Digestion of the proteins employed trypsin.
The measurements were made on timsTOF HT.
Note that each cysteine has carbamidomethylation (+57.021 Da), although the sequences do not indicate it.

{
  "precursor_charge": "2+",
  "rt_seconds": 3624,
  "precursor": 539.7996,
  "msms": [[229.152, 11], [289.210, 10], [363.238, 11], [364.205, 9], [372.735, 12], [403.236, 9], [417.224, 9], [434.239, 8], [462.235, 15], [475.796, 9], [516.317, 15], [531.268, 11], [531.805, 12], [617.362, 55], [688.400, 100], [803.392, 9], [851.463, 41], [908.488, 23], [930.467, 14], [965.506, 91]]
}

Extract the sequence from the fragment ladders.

For the precursor at m/z 539.7996 in charge state 2+, the neutral mass is 1077.585 Da.

y series, C-terminal residue first, counted from water plus a proton (19.018):
y? 516.317: +497.299 = a stretch that the mass alone does not identify
y? 617.362: +101.045 = T
y? 688.400: +71.038 = A
y? 851.463: +163.063 = Y
y? 908.488: +57.025 = G
y? 965.506: +57.018 = G
MH+ minus the last y ion: 113.09 = L/I

Putting the steps together: LGGYAT(497.299 Da). This is not a full sequence. L stands for leucine or isoleucine, which have the same mass.

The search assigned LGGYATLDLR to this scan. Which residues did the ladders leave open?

LDLR accounts for the 497.299 gap (calc. 497.296).
Peptide mass: 1077.582 Da (calculated).

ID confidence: 99%
Identified fragments:
m/z 516.317: y4
m/z 617.362: y5
m/z 688.400: y6
m/z 851.463: y7
m/z 908.488: y8
m/z 965.506: y9
m/z 462.235: b5
m/z 434.239: a5